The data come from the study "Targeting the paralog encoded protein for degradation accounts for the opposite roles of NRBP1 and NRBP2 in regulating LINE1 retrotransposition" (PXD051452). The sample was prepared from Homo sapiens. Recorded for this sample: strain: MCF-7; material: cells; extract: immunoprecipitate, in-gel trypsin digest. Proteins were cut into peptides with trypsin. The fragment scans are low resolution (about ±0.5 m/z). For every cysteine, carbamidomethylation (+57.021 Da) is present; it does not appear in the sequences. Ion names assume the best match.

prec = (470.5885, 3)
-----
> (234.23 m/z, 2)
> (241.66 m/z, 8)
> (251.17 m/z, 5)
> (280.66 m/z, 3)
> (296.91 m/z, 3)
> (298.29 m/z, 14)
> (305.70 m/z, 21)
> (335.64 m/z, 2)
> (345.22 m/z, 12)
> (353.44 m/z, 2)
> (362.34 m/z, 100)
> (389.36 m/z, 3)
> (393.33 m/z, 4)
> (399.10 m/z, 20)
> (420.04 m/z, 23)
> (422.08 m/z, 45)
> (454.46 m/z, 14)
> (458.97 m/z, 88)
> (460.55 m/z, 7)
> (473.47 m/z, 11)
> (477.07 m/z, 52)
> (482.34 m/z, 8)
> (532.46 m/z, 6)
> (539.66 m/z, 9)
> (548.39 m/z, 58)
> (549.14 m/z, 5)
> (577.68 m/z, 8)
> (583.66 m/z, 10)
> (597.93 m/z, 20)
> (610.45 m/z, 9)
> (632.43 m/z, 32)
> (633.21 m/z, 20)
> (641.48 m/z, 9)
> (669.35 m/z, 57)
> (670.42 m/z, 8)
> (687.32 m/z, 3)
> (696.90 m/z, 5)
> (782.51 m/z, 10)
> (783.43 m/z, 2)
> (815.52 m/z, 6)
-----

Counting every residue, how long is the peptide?
Its length is 12 residues.

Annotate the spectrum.
473.47 y4, 610.45 y5, 305.70 y5^2+, 362.34 y6^2+, 420.04 y7^2+, 477.07 y8^2+, 548.39 y9^2+, 597.93 y10^2+, 641.48 y11^2+, 687.32 b6, 632.43 b11^2+, 422.08 b11^3+

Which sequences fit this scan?
QSVE(me)NDIHGLRK (prob. 0.90)